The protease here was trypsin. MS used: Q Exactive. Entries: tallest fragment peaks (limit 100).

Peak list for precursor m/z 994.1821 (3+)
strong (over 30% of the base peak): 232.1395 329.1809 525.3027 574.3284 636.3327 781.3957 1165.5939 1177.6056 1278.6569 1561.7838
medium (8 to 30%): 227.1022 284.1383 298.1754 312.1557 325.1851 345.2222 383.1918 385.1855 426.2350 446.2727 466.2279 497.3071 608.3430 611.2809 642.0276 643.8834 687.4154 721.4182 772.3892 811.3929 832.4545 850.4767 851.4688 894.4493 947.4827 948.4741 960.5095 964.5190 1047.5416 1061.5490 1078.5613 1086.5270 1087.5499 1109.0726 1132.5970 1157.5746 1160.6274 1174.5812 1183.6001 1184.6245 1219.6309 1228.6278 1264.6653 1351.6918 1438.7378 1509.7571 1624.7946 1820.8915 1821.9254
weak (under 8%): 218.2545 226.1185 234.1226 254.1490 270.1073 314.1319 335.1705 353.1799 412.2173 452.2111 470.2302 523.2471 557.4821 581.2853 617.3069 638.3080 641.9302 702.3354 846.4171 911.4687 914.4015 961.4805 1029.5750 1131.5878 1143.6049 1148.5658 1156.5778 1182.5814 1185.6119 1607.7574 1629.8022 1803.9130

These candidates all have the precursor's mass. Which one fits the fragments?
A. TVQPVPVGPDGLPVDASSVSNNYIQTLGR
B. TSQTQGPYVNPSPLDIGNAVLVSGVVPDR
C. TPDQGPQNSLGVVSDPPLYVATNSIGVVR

Which one? A, TVQPVPVGPDGLPVDASSVSNNYIQTLGR. b and y ions matched: 22 for A, 0 for B and 1 for C.

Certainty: confident
Fragment matches: 232.14: y2 | 345.22: y3 | 446.27: y4 | 574.33: y5 | 687.42: y6 | 850.48: y7 | 964.52: y8 | 1078.56: y9 | 1165.59: y10 | 1264.67: y11 | 1351.69: y12 | 1438.74: y13 | 1509.76: y14 | 1624.79: y15 | 1820.89: y17 | 1228.63: y24++ | 329.18: b3 | 426.24: b4 | 525.30: b5 | 721.42: b7 | 1047.54: b11 | 1160.63: b12 | 832.45: y7-H2O | 947.48: y8-NH3 | 1061.55: y9-NH3 | 1148.57: y10-NH3 | 1607.76: y15-NH3 | 1803.91: y17-NH3 | 1219.63: y24-H2O++ | 312.16: b3-NH3 | 1143.60: b12-NH3 | 497.31: a5 | 226.12: internal-QP | 254.15: internal-PVG | 270.11: internal-GPD | 325.19: internal-VQP | 383.19: internal-PDGL | 466.23: internal-PVGPD | 523.25: internal-PVGPDG
Apparently also in the isolation window: LSPEPWTPETGLVTDAFK [z=2] - 298.18: b3 | 811.39: b7 | 1177.61: y11 | 1278.66: y12 | 1561.78: y14